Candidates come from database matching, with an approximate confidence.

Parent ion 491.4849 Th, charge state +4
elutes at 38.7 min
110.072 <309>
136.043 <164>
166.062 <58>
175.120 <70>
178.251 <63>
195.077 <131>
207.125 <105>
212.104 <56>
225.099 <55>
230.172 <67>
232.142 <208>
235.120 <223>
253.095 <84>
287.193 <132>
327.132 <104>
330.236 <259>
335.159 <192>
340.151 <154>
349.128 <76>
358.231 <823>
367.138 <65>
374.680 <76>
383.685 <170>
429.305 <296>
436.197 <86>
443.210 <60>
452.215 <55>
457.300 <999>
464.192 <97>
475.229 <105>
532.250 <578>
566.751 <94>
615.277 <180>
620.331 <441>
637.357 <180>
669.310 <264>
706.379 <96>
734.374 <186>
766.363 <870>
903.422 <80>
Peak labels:
  110.072 imm. H
  175.120 y1
  207.125 internal HP-CO
  212.104 internal NP
  225.099 internal DH-CO
  230.172 intact tag
  232.142 y2
  235.120 internal HP
  253.095 internal DH
  287.193 b1
  327.132 internal PND
  330.236 a2
  335.159 y7^2
  340.151 y10^3
  358.231 b2
  367.138 internal NDH
  374.680 y8-H2O^2
  383.685 y8^2
  429.305 a3
  443.210 y9-H2O^2
  452.215 y9^2
  457.300 b3
  464.192 internal PNDH
  475.229 y5
  532.250 y6
  566.751 y11^2
  615.277 y12^2
  620.331 b4
  669.310 y7
  706.379 a5
  734.374 b5
  766.363 y8
  903.422 y9
First choice: (+229.16)-GAVM(+31.99)NPNDHPHGGGEGR (prob. 90%)
Calculated monoisotopic mass: 1961.8965 Da
Precursor error: +7.1 ppm
Matched intensity: 91%
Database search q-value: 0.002
Protein match: Large ribosomal subunit protein uL2 (rplB, B8G1W9)
Organism: Desulfitobacterium hafniense
Precursor neutral mass: 1961.910 Da

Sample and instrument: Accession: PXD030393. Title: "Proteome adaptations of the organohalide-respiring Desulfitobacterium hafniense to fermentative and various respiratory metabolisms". The specimen is from Desulfitobacterium hafniense DCB-2. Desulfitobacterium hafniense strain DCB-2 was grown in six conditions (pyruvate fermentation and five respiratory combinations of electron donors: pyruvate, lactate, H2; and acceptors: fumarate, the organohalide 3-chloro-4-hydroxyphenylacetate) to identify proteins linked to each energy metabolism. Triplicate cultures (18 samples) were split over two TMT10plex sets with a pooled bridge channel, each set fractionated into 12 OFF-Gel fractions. The proteins were cleaved with trypsin. Mass spectrometer Orbitrap Fusion Lumos, fragmentation HCD.